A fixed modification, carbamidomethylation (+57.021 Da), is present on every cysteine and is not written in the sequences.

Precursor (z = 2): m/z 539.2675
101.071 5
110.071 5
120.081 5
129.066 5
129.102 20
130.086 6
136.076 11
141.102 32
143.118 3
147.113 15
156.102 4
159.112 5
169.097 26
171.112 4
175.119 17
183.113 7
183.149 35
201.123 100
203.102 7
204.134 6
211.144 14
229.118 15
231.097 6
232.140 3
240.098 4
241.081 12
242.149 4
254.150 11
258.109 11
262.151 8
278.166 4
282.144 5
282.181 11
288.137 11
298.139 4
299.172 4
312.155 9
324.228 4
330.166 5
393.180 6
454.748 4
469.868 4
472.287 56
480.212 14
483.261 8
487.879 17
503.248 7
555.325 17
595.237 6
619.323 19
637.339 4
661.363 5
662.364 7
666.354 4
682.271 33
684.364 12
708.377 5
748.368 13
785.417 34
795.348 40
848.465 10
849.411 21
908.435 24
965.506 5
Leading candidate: DLTEM[Oxidation]PLSR
ID confidence: very strong
Modified residues: oxidation on M5
Formula: C44H76N12O17S
Monoisotopic mass: 1076.5172 Da
Precursor mass error: +3.0 ppm
Backbone bonds with an ion: 6 of 8
Neutral mass: 1076.520 Da
Order not fixed by the main ion series: D1-L2, P6-L7
Marked peaks: 175.119 y1, 201.123 a2, 229.118 b2, 262.151 y2, 312.155 b3-H2O, 330.166 b3, 472.287 y4, 555.325 y5-CH4SO, 619.323 y5, 684.364 y6-CH4SO, 748.368 y6, 785.417 y7-CH4SO, 849.411 y7

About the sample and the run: The sample: organism: Arabidopsis thaliana; strain: Col-0; material: purified chloroplasts from rosette leaves; time: about 9 weeks after sowing; medium: potting mix, short day (10 h light); extract: PreOmics iST lysis, S-trap tryptic digest. The sample was digested using trypsin. The spectra come from Q Exactive HF, and fragmentation was by HCD.